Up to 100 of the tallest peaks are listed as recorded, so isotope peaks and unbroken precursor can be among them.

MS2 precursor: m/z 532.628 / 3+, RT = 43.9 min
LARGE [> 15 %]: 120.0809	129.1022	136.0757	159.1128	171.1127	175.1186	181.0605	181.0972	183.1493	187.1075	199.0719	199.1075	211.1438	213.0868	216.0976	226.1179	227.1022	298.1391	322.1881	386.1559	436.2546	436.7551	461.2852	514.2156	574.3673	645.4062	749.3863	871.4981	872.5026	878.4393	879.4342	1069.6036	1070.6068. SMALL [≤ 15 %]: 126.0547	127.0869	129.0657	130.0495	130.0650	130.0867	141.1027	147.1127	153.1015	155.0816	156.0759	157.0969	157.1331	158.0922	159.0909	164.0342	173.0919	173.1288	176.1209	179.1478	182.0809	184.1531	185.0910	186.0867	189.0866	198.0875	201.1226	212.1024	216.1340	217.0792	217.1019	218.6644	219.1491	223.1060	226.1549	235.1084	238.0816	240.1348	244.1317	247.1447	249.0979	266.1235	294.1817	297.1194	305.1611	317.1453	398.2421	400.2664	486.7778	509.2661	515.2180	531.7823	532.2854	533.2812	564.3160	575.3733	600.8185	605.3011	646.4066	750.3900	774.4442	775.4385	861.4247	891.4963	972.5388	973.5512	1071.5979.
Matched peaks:
* 175.12 = y1
* 461.29 = y4
* 574.37 = y5
* 645.41 = y6
* 774.44 = y7
* 871.50 = y8
* 436.25 = y8^2
* 972.54 = y9
* 486.78 = y9^2
* 1069.60 = y10
* 216.10 = b2
* 317.15 = b3
* 158.09 = y1-NH3
* 198.09 = b2-H2O
* 199.07 = b2-NH3
* 509.27 = b5-H2O
* 298.14 = internal PEA
* 176.12 = y1 M+1
* 217.10 = b2 M+1
* 436.76 = y8^2 M+1
* 575.37 = y5 M+1
* 646.41 = y6 M+1
* 872.50 = y8 M+1
* 1070.61 = y10 M+1
Best match: SQTPIPTPEAIASKR
Assignment confidence: firm
Elemental formula: C69H118N20O23
Intensity explained: 33%
Observed mass: 1594.862 Da
Order not shown by the fragments: S1-Q2, P4-I5, A12-K14

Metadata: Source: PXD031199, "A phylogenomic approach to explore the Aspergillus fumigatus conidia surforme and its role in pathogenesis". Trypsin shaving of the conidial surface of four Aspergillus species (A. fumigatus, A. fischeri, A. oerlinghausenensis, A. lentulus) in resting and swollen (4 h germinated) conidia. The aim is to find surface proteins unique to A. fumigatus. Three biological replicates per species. The enzyme used for digestion was trypsin. Which instrument? Q Exactive HF.